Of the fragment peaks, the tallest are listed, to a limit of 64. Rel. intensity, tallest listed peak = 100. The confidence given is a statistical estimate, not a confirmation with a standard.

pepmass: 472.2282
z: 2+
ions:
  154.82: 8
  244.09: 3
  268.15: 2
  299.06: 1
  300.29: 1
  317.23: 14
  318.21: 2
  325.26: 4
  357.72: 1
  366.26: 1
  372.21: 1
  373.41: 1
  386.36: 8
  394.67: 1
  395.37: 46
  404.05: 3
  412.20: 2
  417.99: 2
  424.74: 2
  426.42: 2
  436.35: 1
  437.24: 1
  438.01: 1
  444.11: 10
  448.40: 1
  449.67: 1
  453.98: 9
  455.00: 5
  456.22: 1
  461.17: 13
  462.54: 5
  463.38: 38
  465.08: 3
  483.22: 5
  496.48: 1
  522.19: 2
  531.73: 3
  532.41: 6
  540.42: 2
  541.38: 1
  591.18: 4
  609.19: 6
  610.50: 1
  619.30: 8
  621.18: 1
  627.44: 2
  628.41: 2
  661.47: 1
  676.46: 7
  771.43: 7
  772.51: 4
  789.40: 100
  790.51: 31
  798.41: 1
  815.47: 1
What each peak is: {"y_4": 404.05, "y_5": 461.17, "y_6": 532.41, "y_7": 619.30, "y_8": 676.46, "y_9": 789.40, "y_9++": 395.37, "b_3": 268.15, "b_4": 325.26, "b_5": 412.20, "b_6": 483.22, "y_9-H2O": 771.43, "b_6-H2O": 465.08, "b_7-H2O": 522.19, "y_10++ or y_5-NH3": 444.11, "parent-H2O++": 463.38, "y_9-H2O 13C": 772.51, "y_9 13C": 790.51}
Peptide: GPP(+15.99)GSAGAP(+15.99)GK(+15.99)
Certainty: 98%
Also possible: none
Elemental formula: C38H62N12O16; Monoisotopic mass: 942.4407 Da; Share of listed intensity explained: 74%; From protein: Collagen alpha-1(I) chain (COL1A1, P02452); Location: 1142-1152; Observed mass: 942.442 Da; Stretches of unproven order: G1-P2, A8-K11

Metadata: The sample was prepared from Homo sapiens. Isolated adhesion complexes digested to peptides; nanoACQUITY UPLC with 0.1% formic acid/acetonitrile gradient, LTQ-Orbitrap XL, Orbitrap MS at 30,000 resolution, top-12 ion trap MS/MS, dynamic exclusion. Recorded for this sample: strain: BT474; material: isolated integrin-associated adhesion complexes. The fragment scans are low resolution (about ±0.5 m/z).